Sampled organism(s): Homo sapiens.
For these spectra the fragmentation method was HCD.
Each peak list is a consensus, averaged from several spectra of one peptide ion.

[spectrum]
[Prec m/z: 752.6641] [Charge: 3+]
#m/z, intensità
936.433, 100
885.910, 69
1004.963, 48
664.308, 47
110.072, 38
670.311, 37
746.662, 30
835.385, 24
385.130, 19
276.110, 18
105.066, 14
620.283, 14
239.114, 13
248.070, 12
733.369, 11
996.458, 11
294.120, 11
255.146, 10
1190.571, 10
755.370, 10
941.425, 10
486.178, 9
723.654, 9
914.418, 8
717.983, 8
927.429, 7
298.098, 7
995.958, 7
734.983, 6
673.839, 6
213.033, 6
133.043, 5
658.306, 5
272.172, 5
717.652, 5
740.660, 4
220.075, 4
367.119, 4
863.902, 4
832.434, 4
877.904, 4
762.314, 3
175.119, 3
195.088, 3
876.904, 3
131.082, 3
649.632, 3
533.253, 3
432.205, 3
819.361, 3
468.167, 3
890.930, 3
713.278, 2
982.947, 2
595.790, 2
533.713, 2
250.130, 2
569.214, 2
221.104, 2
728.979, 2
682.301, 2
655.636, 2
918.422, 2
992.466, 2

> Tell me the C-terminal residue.
Arginine (R)

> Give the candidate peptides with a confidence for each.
{"SC[Carbamidomethyl]HTTC[Carbamidomethyl]YRPTC[Carbamidomethyl]VISTC[Carbamidomethyl]PR": "secure, 99%"}

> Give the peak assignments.
- 110.07: imm. H
- 133.04: imm. C(cam)
- 175.12: y1
- 220.08: a2
- 221.10: int HT-H2O
- 239.11: int HT
- 248.07: b2
- 255.15: y2-NH3
- 272.17: y2
- 298.10: int C[Carbamidomethyl]H
- 367.12: b3-H2O
- 385.13: b3
- 432.21: y3
- 468.17: b4-H2O
- 486.18: b4
- 533.25: y4
- 533.71: b8++
- 569.21: b5-H2O
- 595.79: y10++
- 620.28: y5
- 670.31: y16+++
- 673.84: y11++
- 723.65: y17+++
- 733.37: y6
- 746.66: precursor-H2O+++
- 755.37: y12++
- 762.31: b12++
- 832.43: y7
- 835.39: y13++
- 876.90: y14-H2O++
- 885.91: y14++
- 927.43: y15-H2O++
- 936.43: y15++
- 992.47: y8
- 995.96: y16-H2O++
- 996.46: y16-NH3++
- 1004.96: y16++
- 1190.57: y10